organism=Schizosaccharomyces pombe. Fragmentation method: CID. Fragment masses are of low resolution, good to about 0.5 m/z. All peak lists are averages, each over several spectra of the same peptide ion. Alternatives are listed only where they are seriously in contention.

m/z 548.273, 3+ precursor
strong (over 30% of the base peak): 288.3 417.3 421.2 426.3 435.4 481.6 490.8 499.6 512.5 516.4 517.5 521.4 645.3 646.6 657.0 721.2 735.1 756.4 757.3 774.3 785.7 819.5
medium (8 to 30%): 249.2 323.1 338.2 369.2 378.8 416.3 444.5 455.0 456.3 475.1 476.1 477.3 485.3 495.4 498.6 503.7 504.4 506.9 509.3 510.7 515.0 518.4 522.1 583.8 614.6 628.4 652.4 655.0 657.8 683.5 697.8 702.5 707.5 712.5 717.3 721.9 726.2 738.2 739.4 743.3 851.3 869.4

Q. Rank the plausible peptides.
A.
#1 ELHSSTTLENDQLR - firm

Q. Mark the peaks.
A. 288.3 y(2), 416.3 y(3), 645.3 y(5), 774.3 y(6), 444.5 y(7)²⁺, 757.3 y(13)²⁺, 756.4 b(7), 378.8 b(7)²⁺, 869.4 b(8), 435.4 b(8)²⁺, 614.6 b(11)²⁺, 735.1 b(13)²⁺

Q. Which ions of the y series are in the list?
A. y2, y3, y5, y6, y7 and y13.

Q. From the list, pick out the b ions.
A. b7, b8, b11 and b13.

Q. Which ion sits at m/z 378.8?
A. m/z 378.8 is b(7)²⁺: the first 7 residues (ELHSSTT), charge 2+.